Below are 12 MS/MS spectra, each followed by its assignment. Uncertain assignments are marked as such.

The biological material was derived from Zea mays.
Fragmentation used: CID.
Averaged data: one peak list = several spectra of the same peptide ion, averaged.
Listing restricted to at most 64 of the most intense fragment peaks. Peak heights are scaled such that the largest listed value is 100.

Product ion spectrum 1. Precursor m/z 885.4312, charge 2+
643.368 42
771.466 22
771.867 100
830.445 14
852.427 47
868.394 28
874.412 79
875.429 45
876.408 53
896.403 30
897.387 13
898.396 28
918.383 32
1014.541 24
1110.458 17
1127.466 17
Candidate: IDEGPDEENKPQITGK 0.60
Identified fragments: 643.37 = y_6 | 771.47 = y_7 | 876.41 = precursor-H2O(2+) | 1014.54 = y_9 | 1110.46 = b_10-NH3 | 1127.47 = b_10

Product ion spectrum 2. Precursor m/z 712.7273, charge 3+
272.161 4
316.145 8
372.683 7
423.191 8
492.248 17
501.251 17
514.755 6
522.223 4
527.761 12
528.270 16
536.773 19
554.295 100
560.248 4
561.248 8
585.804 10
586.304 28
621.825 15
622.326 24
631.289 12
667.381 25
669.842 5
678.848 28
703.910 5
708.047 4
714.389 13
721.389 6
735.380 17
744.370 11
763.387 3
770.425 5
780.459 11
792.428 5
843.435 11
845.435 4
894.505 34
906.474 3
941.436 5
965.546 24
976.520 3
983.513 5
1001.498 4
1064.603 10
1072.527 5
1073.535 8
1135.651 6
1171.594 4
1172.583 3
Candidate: HEVGHALVGTAVANLLPGQPR 0.99
Intensity explained: 78%
Identified fragments: 272.16 = y_2 | 316.15 = b_6(2+) | 372.68 = b_7(2+) | 423.19 = b_4 | 492.25 = b_10-H2O(2+) | 501.25 = b_10(2+) | 527.76 = b_11-H2O(2+) | 536.77 = b_11(2+) | 554.30 = y_5 | 560.25 = b_5 | 586.30 = b_12(2+) | 621.83 = b_13(2+) | 631.29 = b_6 | 667.38 = y_6 | 669.84 = b_14-H2O(2+) | 678.85 = b_14(2+) | 735.38 = b_15(2+) | 744.37 = b_7 | 780.46 = y_7 | 843.44 = b_8 | 894.51 = y_8 | 965.55 = y_9 | 983.51 = b_10-H2O | 1001.50 = b_10 | 1064.60 = y_10 | 1072.53 = b_11 | 1135.65 = y_11 | 1171.59 = b_12 | 1172.58 = b_12 iso1

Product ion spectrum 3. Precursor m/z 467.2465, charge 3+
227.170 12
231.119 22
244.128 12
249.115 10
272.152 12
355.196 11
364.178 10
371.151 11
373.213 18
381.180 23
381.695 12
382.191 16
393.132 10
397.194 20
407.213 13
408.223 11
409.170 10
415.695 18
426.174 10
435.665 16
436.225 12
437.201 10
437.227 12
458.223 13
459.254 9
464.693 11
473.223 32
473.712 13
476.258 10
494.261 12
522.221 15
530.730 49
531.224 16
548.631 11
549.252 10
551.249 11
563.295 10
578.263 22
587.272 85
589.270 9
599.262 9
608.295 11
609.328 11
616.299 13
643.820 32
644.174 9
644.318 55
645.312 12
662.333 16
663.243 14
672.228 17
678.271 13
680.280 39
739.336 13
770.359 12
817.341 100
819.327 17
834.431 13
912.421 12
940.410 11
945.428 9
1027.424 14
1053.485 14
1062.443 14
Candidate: IILDKHEDAMSK 0.99
Intensity explained: 45%
Identified fragments: 227.17 = b_2 | 381.18 = int. DKH | 409.17 = y_7(2+) | 436.23 = y_4 | 464.69 = y_8-NH3(2+) | 473.22 = y_8(2+) | 494.26 = int. LDKH | 522.22 = y_9-NH3(2+) | 530.73 = y_9(2+) | 531.22 = y_9(2+) iso1 | 551.25 = y_5 | 578.26 = y_10-H2O(2+) | 587.27 = y_10(2+) | 643.82 = y_11(2+) | 663.24 = y_6-NH3 | 680.28 = y_6 | 817.34 = y_7 | 945.43 = y_8

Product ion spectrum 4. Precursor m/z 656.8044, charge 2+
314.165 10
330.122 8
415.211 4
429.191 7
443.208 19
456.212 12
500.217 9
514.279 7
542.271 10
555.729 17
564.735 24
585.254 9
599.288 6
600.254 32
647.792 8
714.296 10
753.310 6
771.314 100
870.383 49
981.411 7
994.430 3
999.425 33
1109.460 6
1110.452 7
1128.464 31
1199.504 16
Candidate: IAEEVGEEHDGK 0.99
Intensity explained: 100%
Identified fragments: 314.17 = b_3 | 330.12 = int. AEE | 415.21 = a_4 | 429.19 = int. AEEV | 443.21 = b_4 | 456.21 = y_4 | 500.22 = y_9(2+) | 514.28 = a_5 | 542.27 = b_5 | 555.73 = y_10-H2O(2+) | 564.74 = y_10(2+) | 585.25 = y_5 | 599.29 = b_6 | 600.25 = y_11(2+) | 647.79 = precursor-H2O(2+) | 714.30 = y_6 | 753.31 = y_7-H2O | 771.31 = y_7 | 870.38 = y_8 | 981.41 = y_9-H2O | 994.43 = b_9 | 999.43 = y_9 | 1109.46 = b_10 | 1110.45 = y_10-H2O | 1128.46 = y_10 | 1199.50 = y_11

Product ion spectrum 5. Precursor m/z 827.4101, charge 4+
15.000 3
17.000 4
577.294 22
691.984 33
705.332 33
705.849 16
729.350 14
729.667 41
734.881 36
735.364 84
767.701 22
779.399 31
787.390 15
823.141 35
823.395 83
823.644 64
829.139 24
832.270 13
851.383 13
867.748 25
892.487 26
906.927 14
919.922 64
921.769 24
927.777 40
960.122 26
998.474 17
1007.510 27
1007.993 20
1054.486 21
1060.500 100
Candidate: KWNVC[Carbamidomethyl]VIGSHDLYEHPHINDLAYMPAVK 0.90
Intensity explained: 49% | From protein: Ferredoxin--nitrite reductase, chloroplastic (NIR, P17847) | Species: Zea mays
Identified fragments: 705.33 = b_12(2+) | 729.35 = b_18(3+) | 734.88 = y_13(2+) | 779.40 = y_7 | 787.39 = b_6 | 823.14 = precursor-NH3(4+) | 823.40 = precursor-NH3(4+) iso1 | 823.64 = precursor-NH3(4+) iso2 | 851.38 = b_14(2+) | 892.49 = y_8 | 919.92 = b_15(2+) | 960.12 = y_25(3+) | 1007.51 = y_9 | 1054.49 = y_18-H2O(2+)

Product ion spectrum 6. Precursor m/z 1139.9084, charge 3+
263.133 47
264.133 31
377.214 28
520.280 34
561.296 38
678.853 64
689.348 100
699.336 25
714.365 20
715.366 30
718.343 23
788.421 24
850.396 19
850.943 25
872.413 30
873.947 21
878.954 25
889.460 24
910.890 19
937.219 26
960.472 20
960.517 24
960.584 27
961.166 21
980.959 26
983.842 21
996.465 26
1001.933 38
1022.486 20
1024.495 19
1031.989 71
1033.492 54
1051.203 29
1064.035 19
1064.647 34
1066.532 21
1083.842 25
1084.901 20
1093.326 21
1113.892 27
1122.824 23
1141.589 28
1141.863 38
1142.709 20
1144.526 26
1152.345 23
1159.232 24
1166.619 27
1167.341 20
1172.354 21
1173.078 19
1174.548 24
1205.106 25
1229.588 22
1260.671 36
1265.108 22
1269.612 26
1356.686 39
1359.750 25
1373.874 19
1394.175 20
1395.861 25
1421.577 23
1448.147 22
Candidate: GVFVATSAGNEGPASMSVTNLAPWLATVGAGTIDR 0.60
Identified fragments: 561.30 = y_5 | 678.85 = y_13(2+) | 689.35 = y_7 | 714.37 = y_14(2+) | 715.37 = b_8-H2O | 788.42 = y_8 | 872.41 = y_9-NH3 | 889.46 = y_9 | 960.52 = y_10 | 1033.49 = b_11 | 1356.69 = y_13

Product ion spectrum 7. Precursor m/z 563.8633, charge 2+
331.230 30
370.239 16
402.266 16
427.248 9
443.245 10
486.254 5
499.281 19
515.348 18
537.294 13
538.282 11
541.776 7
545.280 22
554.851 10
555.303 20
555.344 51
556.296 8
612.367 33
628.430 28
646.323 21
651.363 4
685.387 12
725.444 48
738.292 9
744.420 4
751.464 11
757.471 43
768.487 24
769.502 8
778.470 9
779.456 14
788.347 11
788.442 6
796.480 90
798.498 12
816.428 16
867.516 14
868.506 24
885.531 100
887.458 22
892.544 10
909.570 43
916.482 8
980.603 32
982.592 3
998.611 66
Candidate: KLQELLAIAK 0.99
Intensity explained: 76%
Identified fragments: 331.23 = y_3 | 370.24 = b_3 | 402.27 = y_4 | 427.25 = int. ELLA | 499.28 = b_4 | 515.35 = y_5 | 554.85 = precursor-H2O(2+) | 555.34 = precursor-NH3(2+) | 612.37 = b_5 | 628.43 = y_6 | 725.44 = b_6 | 757.47 = y_7 | 768.49 = a_7 | 769.50 = a_7 iso1 | 778.47 = b_7-H2O | 779.46 = b_7-NH3 | 796.48 = b_7 | 867.52 = y_8-H2O | 868.51 = y_8-NH3 | 885.53 = y_8 | 892.54 = b_8-NH3 | 909.57 = b_8 | 980.60 = b_9 | 998.61 = y_9

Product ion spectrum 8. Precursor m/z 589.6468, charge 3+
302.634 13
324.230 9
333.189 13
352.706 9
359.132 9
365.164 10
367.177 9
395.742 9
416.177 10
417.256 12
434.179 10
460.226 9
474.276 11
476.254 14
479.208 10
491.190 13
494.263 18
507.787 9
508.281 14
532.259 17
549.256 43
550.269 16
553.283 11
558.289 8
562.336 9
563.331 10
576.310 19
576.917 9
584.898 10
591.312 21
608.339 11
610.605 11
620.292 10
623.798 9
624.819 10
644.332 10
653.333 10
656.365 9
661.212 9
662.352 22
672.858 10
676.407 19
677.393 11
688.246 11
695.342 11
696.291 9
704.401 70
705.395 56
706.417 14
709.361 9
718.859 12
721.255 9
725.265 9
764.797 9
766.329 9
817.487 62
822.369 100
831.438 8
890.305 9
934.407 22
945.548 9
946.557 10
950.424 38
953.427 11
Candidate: KHIDPLLQC[Carbamidomethyl]LSEWK 0.99
Intensity explained: 56%
Identified fragments: 333.19 = y_2 | 352.71 = b_6(2+) | 476.25 = b_4-H2O | 494.26 = b_4 | 532.26 = y_8(2+) | 549.26 = y_4 | 550.27 = y_4 iso1 | 553.28 = b_9(2+) | 591.31 = b_5 | 644.33 = y_5-H2O | 653.33 = b_11(2+) | 662.35 = y_5 | 676.41 = a_6 | 704.40 = b_6 | 705.40 = b_6 iso1 | 709.36 = b_12-NH3(2+) | 817.49 = b_7 | 822.37 = y_6 | 945.55 = b_8 | 946.56 = b_8 iso1 | 950.42 = y_7

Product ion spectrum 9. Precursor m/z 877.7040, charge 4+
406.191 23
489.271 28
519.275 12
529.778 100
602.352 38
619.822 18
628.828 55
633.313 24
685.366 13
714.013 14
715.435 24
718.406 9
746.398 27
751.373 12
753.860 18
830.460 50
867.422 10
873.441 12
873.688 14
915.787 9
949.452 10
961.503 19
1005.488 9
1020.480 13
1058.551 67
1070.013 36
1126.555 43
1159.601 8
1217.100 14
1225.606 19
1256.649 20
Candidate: LEYLNIGGGLGIDYHHTDAVLPTPMDLINTVR 0.90
Intensity explained: 91%
Identified fragments: 406.19 = b_3 | 489.27 = y_4 | 519.28 = b_4 | 529.78 = y_9(2+) | 602.35 = y_5 | 619.82 = y_11-H2O(2+) | 628.83 = y_11(2+) | 633.31 = b_5 | 685.37 = y_12(2+) | 715.44 = y_6 | 718.41 = a_6 | 746.40 = b_6 | 751.37 = b_21(3+) | 830.46 = y_7 | 873.44 = precursor-NH3(4+) | 873.69 = precursor-NH3(4+) iso1 | 961.50 = y_8 | 1020.48 = b_19(2+) | 1058.55 = y_9 | 1070.01 = b_20(2+) | 1126.56 = b_21(2+) | 1159.60 = y_10 | 1217.10 = b_23-NH3(2+) | 1225.61 = b_23(2+) | 1256.65 = y_11

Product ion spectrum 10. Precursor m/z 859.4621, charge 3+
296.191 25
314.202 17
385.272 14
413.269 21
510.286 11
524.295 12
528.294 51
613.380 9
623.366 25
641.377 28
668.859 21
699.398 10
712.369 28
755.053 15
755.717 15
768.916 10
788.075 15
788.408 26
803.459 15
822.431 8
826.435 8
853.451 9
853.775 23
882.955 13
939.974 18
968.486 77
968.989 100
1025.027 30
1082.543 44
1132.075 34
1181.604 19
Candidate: ITVVDIGNNNISPEGLHPVAEFLK 0.90
Intensity explained: 93%
Identified fragments: 296.19 = b_3-H2O | 314.20 = b_3 | 385.27 = a_4 | 413.27 = b_4 | 510.29 = b_5-H2O | 528.29 = b_5 | 613.38 = a_6 | 623.37 = b_6-H2O | 641.38 = b_6 | 668.86 = y_12(2+) | 712.37 = y_13(2+) | 755.05 = y_21(3+) | 768.92 = y_14(2+) | 788.08 = y_22(3+) | 788.41 = y_22(3+) iso1 | 803.46 = y_7 | 853.45 = precursor-H2O(3+) | 853.78 = precursor-NH3(3+) | 882.96 = y_16(2+) | 939.97 = y_17(2+) | 968.49 = y_18(2+) | 968.99 = y_18(2+) iso1 | 1025.03 = y_19(2+) | 1082.54 = y_20(2+) | 1132.08 = y_21(2+) | 1181.60 = y_22(2+)

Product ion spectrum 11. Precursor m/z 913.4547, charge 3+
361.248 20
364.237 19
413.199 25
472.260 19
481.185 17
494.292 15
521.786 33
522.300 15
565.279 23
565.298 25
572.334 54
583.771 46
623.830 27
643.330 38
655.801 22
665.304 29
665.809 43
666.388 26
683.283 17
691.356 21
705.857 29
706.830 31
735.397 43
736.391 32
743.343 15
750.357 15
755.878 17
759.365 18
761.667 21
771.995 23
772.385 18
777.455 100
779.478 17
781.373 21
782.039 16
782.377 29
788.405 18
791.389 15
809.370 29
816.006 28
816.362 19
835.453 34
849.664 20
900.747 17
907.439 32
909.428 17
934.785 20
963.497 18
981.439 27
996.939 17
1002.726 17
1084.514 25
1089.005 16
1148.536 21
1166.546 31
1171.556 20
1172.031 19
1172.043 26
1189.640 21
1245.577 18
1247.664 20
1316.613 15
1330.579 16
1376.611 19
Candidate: HLLSNVLPSVEGYYGN[Deamidated]C[Carbamidomethyl]VYPGGLTK 0.90
Intensity explained: 40%
Identified fragments: 361.25 = y_3 | 364.24 = b_3 | 413.20 = int. PSVE | 472.26 = b_9-H2O(2+) | 522.30 = b_10-NH3(2+) | 565.30 = b_5 | 572.33 = y_6 | 583.77 = y_11(2+) | 623.83 = b_12(2+) | 665.30 = y_12(2+) | 665.81 = y_12(2+) iso1 | 735.40 = y_7 | 736.39 = y_7 iso1 | 777.46 = b_7 | 907.44 = precursor-H2O(3+) | 981.44 = y_18(2+) | 1148.54 = y_11-H2O | 1166.55 = y_11 | 1189.64 = b_11

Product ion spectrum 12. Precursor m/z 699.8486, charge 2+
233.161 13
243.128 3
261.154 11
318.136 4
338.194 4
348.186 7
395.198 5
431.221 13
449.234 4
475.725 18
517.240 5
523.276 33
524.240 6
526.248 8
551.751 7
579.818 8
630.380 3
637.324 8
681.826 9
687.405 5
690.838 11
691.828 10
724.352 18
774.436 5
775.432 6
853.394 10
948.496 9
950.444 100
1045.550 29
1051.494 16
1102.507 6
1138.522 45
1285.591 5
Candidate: LFSTPESLEGYR 0.99
Intensity explained: 69%
Identified fragments: 233.16 = a_2 | 243.13 = int. LE | 261.15 = b_2 | 348.19 = b_3 | 395.20 = y_3 | 431.22 = b_4-H2O | 449.23 = b_4 | 475.73 = y_8(2+) | 517.24 = y_9-H2O(2+) | 524.24 = y_4 | 526.25 = y_9(2+) | 637.32 = y_5 | 690.84 = precursor-H2O(2+) | 724.35 = y_6 | 853.39 = y_7 | 950.44 = y_8 | 1051.49 = y_9 | 1138.52 = y_10 | 1285.59 = y_11